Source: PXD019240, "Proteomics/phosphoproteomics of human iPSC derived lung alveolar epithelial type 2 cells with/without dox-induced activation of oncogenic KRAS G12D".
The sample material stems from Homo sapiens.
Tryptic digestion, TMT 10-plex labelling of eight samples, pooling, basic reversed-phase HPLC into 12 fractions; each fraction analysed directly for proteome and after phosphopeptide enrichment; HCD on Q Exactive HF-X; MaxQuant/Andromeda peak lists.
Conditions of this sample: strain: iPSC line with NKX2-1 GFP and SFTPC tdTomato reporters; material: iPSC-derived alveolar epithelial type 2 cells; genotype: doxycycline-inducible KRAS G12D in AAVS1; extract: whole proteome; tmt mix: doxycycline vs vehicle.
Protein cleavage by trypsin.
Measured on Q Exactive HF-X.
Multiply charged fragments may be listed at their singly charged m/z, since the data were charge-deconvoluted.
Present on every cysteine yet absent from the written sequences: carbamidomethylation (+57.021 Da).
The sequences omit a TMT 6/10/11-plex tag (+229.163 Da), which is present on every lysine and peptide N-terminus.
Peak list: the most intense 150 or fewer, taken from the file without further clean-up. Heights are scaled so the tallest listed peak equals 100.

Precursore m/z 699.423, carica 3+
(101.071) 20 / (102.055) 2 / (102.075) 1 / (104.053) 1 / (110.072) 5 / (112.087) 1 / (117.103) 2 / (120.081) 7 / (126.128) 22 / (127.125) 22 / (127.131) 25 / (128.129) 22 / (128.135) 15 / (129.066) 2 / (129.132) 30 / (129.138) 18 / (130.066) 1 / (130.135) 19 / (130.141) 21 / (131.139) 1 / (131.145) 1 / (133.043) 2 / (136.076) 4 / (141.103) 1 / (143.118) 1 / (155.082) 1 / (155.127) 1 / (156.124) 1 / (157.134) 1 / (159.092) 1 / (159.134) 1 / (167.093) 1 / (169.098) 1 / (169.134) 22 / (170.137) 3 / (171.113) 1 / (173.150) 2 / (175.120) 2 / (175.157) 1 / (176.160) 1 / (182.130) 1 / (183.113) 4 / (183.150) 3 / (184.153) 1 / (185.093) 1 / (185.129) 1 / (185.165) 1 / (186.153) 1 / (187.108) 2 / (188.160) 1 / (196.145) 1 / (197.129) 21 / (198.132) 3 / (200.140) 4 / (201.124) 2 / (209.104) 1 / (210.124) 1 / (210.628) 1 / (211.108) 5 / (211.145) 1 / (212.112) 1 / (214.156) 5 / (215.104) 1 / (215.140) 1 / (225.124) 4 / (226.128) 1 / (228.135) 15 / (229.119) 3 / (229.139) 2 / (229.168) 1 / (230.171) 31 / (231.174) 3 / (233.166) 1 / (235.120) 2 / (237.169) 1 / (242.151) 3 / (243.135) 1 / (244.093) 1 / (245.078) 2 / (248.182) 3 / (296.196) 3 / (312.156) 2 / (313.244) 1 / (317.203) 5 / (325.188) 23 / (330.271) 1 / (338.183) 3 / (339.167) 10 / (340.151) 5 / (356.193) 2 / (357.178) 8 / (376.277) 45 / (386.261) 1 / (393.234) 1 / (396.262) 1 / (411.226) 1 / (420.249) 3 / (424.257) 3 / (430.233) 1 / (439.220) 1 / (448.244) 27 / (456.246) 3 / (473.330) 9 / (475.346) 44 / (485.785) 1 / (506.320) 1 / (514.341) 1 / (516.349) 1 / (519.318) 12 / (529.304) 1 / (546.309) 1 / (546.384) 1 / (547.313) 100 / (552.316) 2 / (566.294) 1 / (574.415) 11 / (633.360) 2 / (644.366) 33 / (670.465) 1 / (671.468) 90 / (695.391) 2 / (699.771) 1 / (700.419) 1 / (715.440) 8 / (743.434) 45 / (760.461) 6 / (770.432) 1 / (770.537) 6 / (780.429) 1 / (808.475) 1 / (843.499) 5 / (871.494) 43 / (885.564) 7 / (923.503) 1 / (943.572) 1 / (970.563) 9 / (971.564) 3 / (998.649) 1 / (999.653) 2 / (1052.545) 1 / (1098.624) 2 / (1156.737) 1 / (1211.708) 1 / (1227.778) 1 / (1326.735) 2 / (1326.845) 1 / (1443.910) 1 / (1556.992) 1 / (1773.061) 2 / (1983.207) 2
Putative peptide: SMVPVQVQLDVPVVK, firm
Modifications: only the fixed ones; Calculated monoisotopic mass: 2095.2481 Da; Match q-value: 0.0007; Source protein: Regulator of chromosome condensation (RCC1, P18754); Location: 162-176; Species: Homo sapiens; Residues the ladder does not order: none
Fragment annotation:
ion	m/z
y1	376.28
y2	475.35
y3	574.42
y4	671.47
y5	770.54
y6	885.56
y7	998.65
b1	317.20
b2	448.24
b3	547.31
b4	644.37
b5	743.43
b6	871.49
b7	970.56
b8	1098.62
b9	1211.71
b10	1326.74
b2-18	430.23
b3-18	529.30
a2	420.25
a3	519.32
a5	715.44
a6	843.50
VP-28 internal	169.13
DV-28 internal	187.11
VP internal	197.13
VQ-28 internal	200.14
LD-28 internal	201.12
QL-28 internal	214.16
DV internal	215.10
VQ internal	228.14
LD internal	229.12
QL internal	242.15
VPV internal	296.20
DVP internal	312.16
PVQ internal	325.19
QVQ internal	356.19
QLD internal	357.18
DVPV internal	411.23
VPVQ internal	424.26
VQLD internal	456.25
PVQVQ internal	552.32
imm. Q	101.07
imm. M	104.05
intact tag	230.17
reporter	126.13
reporter	127.13
reporter	127.13
reporter	128.13
reporter	128.14
reporter	129.13
reporter	129.14
reporter	130.14
reporter	130.14
reporter	131.14
reporter	131.15
imm. Q M+1	102.08
VP-28 internal M+1	170.14
VP internal M+1	198.13
VQ internal M+1	229.14
intact tag M+1	231.17
b7 M+1	971.56
y7 M+1	999.65